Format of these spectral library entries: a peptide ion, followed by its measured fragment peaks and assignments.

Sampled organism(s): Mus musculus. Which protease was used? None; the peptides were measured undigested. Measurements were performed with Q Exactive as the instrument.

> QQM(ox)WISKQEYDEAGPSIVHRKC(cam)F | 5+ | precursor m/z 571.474
(102.055,24) [imm E],(110.072,6) [imm H],(115.087,9),
(120.081,15) [imm F],(129.102,55),(136.075,49) [imm Y],
(173.128,7),(183.149,7),(199.180,10),
(201.123,7),(226.118,17) [int. AGP],(228.134,8),
(235.143,22),(245.076,8),(263.139,7),
(286.175,16),(299.207,7),(327.202,18),
(341.217,8),(342.201,7),(355.160,7) [int. EAGP],
(387.131,16) [b3-NH3+],(440.287,6),(553.312,12),
(561.340,7),(573.211,9) [b4-NH3+],(590.234,8) [b4+],
(598.355,11),(610.310,9) [y4+],(669.391,17),
(675.326,10),(690.383,17),(747.368,24) [y5+],
(751.319,11),(780.419,7),(798.434,40),
(801.412,8),(812.464,9),(840.455,11),
(846.439,29) [y6+],(898.465,19),(915.493,78),
(959.526,11) [y7+],(1046.561,31) [y8+],(1141.597,31),
(1143.603,97) [y9+],(1175.533,8) [b9+],(1200.615,100) [y10+],
(1271.665,54) [y11+],(1299.655,9),(1382.693,14) [y12-H2O+],
(1400.703,20) [y12+],(1435.628,12) [b11-H2O+],(1453.611,12) [b11+],
(1487.718,7),(1515.728,17) [y13+],(1560.828,8),
(1665.876,57),(1769.940,8),(1778.958,44),
(1863.057,29),(1892.047,23),(1897.044,17),
(2002.085,58)
Probability correct: 0.99

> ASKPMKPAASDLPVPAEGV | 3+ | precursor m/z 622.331
(102.055,13) [imm E],(104.053,5) [imm M],(110.071,15),
(115.087,7),(116.071,5),(118.086,19) [y1+],
(120.081,19),(129.102,100),(136.076,14),
(141.102,19),(157.097,6) [y2-H2O+],(159.112,6),
(166.085,5),(169.097,40),(169.133,13),
(173.128,8),(175.107,24) [y2+],(185.092,5),
(187.107,6),(197.128,9),(200.139,14),
(201.087,6),(201.123,10),(216.133,6),
(228.133,5),(229.154,18),(240.133,11) [int. PAA],
(245.112,18),(270.144,6) [b3-NH3+],(286.140,12) [y3-H2O+],
(298.139,36) [int. PAE],(304.150,7) [y3+],(341.145,6),
(355.161,14) [int. PAEG],(357.190,6),(429.269,7),
(451.228,6),(454.229,6) [y5-H2O+],(457.236,7),
(472.239,41) [y5+],(487.248,5),(608.870,6),
(643.354,5) [b6+],(751.383,7),(799.394,7),
(811.433,5) [b8+],(911.466,12),(1008.516,8),
(1039.555,5),(1066.558,5),(1084.536,18) [b11+],
(1107.587,9),(1169.628,11) [a12+],(1179.608,11) [b12-H2O+],
(1181.587,17),(1197.627,45) [b12+],(1266.683,9) [a13+],
(1280.661,7),(1294.678,31) [b13+],(1365.746,20) [a14+],
(1375.743,8) [b14-H2O+],(1393.752,49) [b14+],(1408.757,7),
(1634.890,5)
Probability correct: 0.99

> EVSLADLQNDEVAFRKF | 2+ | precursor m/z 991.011
(101.069,4) [imm Q],(102.055,4) [a1+],(110.071,8),
(120.081,12) [imm F],(129.102,20),(136.076,9),
(155.081,3),(159.092,4),(173.128,8),
(183.113,5),(201.087,4),(201.123,24) [a2+],
(211.107,5) [b2-H2O+],(215.139,3),(227.102,3),
(229.118,10) [b2+],(243.135,5),(272.159,4) [int. SLA],
(280.131,6),(293.114,3),(294.181,4) [y2+],
(298.140,17) [b3-H2O+],(300.155,7) [int. LAD],(316.150,9) [b3+],
(319.242,3),(337.252,6),(365.220,4),
(369.176,3),(383.230,5),(387.188,9) [int. SLAD],
(393.213,5),(399.197,3),(411.224,10) [b4-H2O+],
(412.180,5),(450.281,9) [y3+],(451.228,4),
(462.266,12),(482.262,7) [b5-H2O+],(483.213,4),
(500.271,3) [b5+],(597.366,6),(615.298,5) [b6+],
(668.389,18) [y5+],(673.330,8),(767.457,8) [y6+],
(896.500,16) [y7+],(960.485,3),(972.482,3),
(1011.524,9) [y8+],(1088.547,4),(1108.551,6) [y9-NH3+],
(1125.567,19) [y9+],(1236.604,7) [y10-NH3+],(1253.627,17) [y10+],
(1366.710,28) [y11+],(1464.710,4) [y12-NH3+],(1481.740,26) [y12+],
(1552.777,23) [y13+],(1665.850,12) [y14+],(1752.905,23) [y15+],
(1961.990,5),(1962.993,30),(1980.997,100) [precursor+],
(2456.012,6)
Probability correct: 0.90